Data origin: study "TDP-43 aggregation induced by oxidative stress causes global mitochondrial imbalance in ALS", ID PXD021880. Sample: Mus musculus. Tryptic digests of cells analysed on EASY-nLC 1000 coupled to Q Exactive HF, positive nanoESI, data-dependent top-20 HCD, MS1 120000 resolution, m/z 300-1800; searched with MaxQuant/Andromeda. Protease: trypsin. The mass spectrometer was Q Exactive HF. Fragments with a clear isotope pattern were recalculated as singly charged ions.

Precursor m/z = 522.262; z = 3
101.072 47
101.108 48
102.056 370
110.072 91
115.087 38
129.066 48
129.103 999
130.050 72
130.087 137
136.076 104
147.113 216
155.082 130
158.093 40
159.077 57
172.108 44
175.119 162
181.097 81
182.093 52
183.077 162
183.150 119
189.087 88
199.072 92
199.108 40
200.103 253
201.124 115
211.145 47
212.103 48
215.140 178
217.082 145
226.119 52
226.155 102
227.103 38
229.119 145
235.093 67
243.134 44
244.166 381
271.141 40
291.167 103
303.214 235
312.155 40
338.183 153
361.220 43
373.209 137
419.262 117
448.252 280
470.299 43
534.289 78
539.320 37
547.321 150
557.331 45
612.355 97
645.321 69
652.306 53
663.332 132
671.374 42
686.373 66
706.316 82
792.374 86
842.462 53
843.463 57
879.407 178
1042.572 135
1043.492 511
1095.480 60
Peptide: KVELSESEEDKGSK [0.99]
Modified residues: none
Chemical formula: C64H109N17O28
Matched intensity: 36%
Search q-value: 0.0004
Protein match: Serine/arginine repetitive matrix protein 1 (Srrm1, Q52KI8)
Species: Mus musculus
Measured neutral mass: 1563.764 Da
Residues the ladder does not order: K1-L4, G12-S13
Ion assignments:
ion	m/z
a1	101.11
immonium E	102.06
y1-H2O	129.10
y1-NH3	130.09
y1	147.11
b2-NH3	211.15
y3	291.17
y4	419.26
b4	470.30
y5	534.29
b5-H2O	539.32
b5	557.33
y6-H2O	645.32
y6	663.33
b6	686.37
y7	792.37
y8	879.41
y10	1095.48